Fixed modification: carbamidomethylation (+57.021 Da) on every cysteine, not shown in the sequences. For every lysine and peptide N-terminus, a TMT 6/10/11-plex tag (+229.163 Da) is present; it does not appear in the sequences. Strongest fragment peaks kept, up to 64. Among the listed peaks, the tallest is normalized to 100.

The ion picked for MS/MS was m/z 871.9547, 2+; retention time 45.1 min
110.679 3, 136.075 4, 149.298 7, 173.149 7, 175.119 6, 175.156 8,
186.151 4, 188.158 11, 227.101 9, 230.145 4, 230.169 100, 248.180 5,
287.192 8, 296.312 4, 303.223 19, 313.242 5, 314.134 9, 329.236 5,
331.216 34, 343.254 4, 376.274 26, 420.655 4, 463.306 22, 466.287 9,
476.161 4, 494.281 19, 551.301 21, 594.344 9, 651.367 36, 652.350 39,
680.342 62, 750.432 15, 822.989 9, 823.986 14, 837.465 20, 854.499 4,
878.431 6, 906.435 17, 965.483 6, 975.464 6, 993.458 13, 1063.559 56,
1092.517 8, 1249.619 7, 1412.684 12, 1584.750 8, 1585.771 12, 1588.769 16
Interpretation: TYGEPESVGMSK (prob. 0.99)
Modified residues: only the fixed ones | Elemental formula: C70[13C]8H125N15[15N]2O25S | Monoisotopic mass: 1741.8962 Da | Intensity explained: 77% | Backbone bonds with an ion: 10 of 11 | Source protein: Emerin (Emd, O08579) | Position in protein: 105-116 | Species: Mus musculus | Neutral mass: 1741.895 Da
Annotation: 136.08 Imm-Y; 227.10 internal-EP; 230.17 whole tag; 303.22 a1; 314.13 internal-PES; 331.22 b1; 376.27 y1; 463.31 y2; 466.29 a2; 494.28 b2; 551.30 b3; 594.34 y3; 651.37 y4; 652.35 a4; 680.34 b4; 750.43 y5; 837.47 y6; 906.44 b6; 975.46 b7-H2O; 993.46 b7; 1063.56 y8; 1249.62 y10; 1412.68 y11

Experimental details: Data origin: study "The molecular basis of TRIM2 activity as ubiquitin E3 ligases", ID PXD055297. Species in the dataset: Homo sapiens and Mus musculus. The sample: method: TMT isobaric labelling, high pH reversed-phase fractionation, nanoLC-MS/MS DDA; fraction: fraction 11. The digesting enzyme was trypsin. How were the ions fragmented? By HCD.